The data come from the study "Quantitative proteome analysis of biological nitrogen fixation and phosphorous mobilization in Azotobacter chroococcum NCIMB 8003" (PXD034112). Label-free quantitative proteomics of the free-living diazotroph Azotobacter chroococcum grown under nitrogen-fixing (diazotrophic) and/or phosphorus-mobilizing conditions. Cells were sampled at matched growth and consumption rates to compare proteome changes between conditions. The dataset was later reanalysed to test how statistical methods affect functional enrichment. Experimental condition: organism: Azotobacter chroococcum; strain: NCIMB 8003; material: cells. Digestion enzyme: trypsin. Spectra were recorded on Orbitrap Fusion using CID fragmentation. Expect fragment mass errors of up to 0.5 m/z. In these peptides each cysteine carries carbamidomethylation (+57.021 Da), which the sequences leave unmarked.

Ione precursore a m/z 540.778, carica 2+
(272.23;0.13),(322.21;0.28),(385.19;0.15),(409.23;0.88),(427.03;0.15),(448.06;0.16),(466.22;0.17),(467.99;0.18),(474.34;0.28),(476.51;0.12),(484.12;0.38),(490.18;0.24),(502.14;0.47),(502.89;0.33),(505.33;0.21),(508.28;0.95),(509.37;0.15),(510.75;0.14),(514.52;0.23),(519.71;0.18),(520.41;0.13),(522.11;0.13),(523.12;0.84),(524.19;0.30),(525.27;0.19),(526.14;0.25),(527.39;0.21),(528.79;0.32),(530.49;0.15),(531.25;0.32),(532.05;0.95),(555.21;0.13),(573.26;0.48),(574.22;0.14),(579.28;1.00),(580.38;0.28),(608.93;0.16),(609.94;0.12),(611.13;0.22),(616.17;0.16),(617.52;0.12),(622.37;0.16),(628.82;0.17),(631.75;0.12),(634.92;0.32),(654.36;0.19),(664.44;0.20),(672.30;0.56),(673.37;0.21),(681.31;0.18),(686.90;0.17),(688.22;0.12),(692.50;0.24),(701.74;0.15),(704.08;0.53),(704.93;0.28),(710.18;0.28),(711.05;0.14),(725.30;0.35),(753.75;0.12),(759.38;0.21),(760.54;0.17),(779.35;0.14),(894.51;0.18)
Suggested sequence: DADSLAVSFR, 0.99
Theoretical neutral mass: 1079.5247 Da; Matched intensity: 41%
Matched peaks:
(272.23;0.13) "?",(322.21;0.28) "y_2",(385.19;0.15) "?",(409.23;0.88) "y_3",(427.03;0.15) "?",(448.06;0.16) "?",(466.22;0.17) "?",(467.99;0.18) "?",(474.34;0.28) "?",(476.51;0.12) "?",(484.12;0.38) "?",(490.18;0.24) "?",(502.14;0.47) "b_5",(502.89;0.33) "?",(505.33;0.21) "?",(508.28;0.95) "y_4",(509.37;0.15) "y_4 13C",(510.75;0.14) "?",(514.52;0.23) "?",(519.71;0.18) "?",(520.41;0.13) "?",(522.11;0.13) "?",(523.12;0.84) "?",(524.19;0.30) "?",(525.27;0.19) "?",(526.14;0.25) "?",(527.39;0.21) "?",(528.79;0.32) "?",(530.49;0.15) "?",(531.25;0.32) "?",(532.05;0.95) "precursor-H2O^2+",(555.21;0.13) "b_6-H2O",(573.26;0.48) "b_6",(574.22;0.14) "b_6 13C",(579.28;1.00) "y_5",(580.38;0.28) "y_5 13C",(608.93;0.16) "?",(609.94;0.12) "?",(611.13;0.22) "?",(616.17;0.16) "?",(617.52;0.12) "?",(622.37;0.16) "?",(628.82;0.17) "?",(631.75;0.12) "?",(634.92;0.32) "?",(654.36;0.19) "?",(664.44;0.20) "?",(672.30;0.56) "b_7",(673.37;0.21) "b_7 13C",(681.31;0.18) "?",(686.90;0.17) "?",(688.22;0.12) "?",(692.50;0.24) "y_6",(701.74;0.15) "?",(704.08;0.53) "?",(704.93;0.28) "?",(710.18;0.28) "?",(711.05;0.14) "?",(725.30;0.35) "?",(753.75;0.12) "?",(759.38;0.21) "b_8",(760.54;0.17) "?",(779.35;0.14) "y_7",(894.51;0.18) "y_8"